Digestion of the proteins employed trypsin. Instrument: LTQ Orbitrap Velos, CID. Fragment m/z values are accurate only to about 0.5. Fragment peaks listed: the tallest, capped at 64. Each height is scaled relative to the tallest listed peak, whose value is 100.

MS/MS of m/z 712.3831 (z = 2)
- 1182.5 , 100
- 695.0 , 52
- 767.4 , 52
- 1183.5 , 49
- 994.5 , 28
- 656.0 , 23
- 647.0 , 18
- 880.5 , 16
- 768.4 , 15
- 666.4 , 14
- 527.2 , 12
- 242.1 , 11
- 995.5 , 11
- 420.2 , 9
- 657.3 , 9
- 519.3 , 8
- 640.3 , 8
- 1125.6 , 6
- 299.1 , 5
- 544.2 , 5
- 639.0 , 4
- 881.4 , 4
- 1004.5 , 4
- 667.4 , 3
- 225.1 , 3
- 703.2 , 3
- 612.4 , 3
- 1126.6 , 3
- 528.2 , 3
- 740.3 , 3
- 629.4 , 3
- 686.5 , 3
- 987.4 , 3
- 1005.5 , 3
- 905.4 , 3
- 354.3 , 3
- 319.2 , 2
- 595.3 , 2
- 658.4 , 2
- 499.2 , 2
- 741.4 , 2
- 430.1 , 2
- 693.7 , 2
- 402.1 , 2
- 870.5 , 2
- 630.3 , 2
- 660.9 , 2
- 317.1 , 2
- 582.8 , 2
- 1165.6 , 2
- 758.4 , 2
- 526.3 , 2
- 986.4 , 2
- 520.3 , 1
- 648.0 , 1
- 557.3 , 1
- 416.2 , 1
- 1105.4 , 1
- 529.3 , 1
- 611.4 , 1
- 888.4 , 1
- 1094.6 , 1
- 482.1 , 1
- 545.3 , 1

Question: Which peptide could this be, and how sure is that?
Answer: IQGMNITFVTTAK, probability 0.99

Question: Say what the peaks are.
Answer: {"225.1": "b2-17", "242.1": "b2", "299.1": "b3", "319.2": "y3", "420.2": "y4", "430.1": "b4", "519.3": "y5", "520.3": "y5 13C", "527.2": "b5-17", "528.2": "b5-17 13C", "544.2": "b5", "545.3": "b5 13C", "629.4": "a6", "640.3": "b6-17", "647.0": "y12-18^2", "656.0": "y12^2", "657.3": "b6", "658.4": "b6 13C", "666.4": "y6", "667.4": "y6 13C", "740.3": "b7-18", "758.4": "b7", "767.4": "y7", "768.4": "y7 13C", "880.5": "y8", "881.4": "y8 13C", "905.4": "b8", "987.4": "b9-17", "994.5": "y9", "995.5": "y9 13C", "1004.5": "b9", "1005.5": "b9 13C", "1125.6": "y10", "1126.6": "y10 13C", "1182.5": "y11", "1183.5": "y11 13C"}

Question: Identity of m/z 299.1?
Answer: The peak at m/z 299.1 is assigned to b3, which represents the first 3 residues (IQG), charge 1+.

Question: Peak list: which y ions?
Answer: y3, y4, y5, y6, y7, y8, y9, y10, y11 and y12.

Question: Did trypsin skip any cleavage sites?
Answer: None were missed.

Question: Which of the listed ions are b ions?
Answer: b2, b3, b4, b5, b6, b7, b8 and b9.